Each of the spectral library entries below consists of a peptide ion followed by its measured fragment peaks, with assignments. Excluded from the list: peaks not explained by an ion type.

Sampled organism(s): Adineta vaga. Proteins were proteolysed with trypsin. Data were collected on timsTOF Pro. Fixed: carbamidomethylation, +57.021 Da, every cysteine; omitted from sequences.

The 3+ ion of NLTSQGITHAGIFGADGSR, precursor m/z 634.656
319.173 19 y_3
329.185 9 b_3
434.200 7 y_4
505.238 9 y_5
544.270 7 b_5
562.257 28 y_6
594.793 24 y_12^2
670.845 9 b_13^2
679.844 20 y_14^2
680.346 21 y_14^2 M+1
709.326 54 y_7
735.369 24 y_15-NH3^2
743.880 8 y_15^2
744.379 12 y_15^2 M+1
787.395 40 y_16^2
822.407 8 y_8
828.911 9 y_17-H2O^2
837.915 87 y_17^2
838.416 100 y_17^2 M+1
879.434 63 y_9
950.471 41 y_10
1087.527 13 y_11
1188.575 13 y_12
Est. probability: 99%

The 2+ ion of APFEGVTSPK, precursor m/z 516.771
244.165 13 y_2
331.203 18 y_3
445.204 10 b_4
481.256 36 y_9^2
508.263 9 precursor-NH3^2
530.264 11 int(PFEGV)
531.314 18 y_5
588.337 59 y_6
699.369 8 y_7-H2O
717.380 77 y_7
864.447 100 y_8
Est. probability: 99%